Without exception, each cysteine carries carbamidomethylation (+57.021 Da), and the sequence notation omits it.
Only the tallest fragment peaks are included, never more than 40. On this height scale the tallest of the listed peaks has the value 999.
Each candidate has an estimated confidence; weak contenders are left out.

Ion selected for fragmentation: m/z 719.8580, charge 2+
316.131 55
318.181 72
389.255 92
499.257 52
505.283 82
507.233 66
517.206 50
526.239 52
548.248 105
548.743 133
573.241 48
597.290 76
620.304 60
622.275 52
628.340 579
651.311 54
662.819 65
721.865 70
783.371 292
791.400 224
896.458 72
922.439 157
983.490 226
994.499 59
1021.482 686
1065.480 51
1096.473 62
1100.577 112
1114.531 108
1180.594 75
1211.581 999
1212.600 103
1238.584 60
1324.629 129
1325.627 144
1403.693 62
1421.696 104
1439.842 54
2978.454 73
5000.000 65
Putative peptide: INPMSIYDMQVK (toss-up, 50%) or INPMSLYDMQVK (toss-up, 50%)
Precursor neutral mass: 1437.701 Da
Matched peaks for the leading candidate: 505.28 -> y4; 526.24 -> b5-NH3; 597.29 -> y10-H2O 2+; 620.30 -> y5; 783.37 -> y6; 896.46 -> y7; 983.49 -> y8; 1065.48 -> b9; 1114.53 -> y9; 1211.58 -> y10; 1325.63 -> y11

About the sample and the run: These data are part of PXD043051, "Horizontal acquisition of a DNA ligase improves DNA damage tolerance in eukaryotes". The sample analysed here came from Adineta vaga. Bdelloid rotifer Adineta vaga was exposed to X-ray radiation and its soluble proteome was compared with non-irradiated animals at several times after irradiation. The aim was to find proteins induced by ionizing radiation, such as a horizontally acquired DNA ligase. Sample details: material: whole animal soluble protein extract. Cleavage enzyme: trypsin. Instrument of acquisition: timsTOF Pro.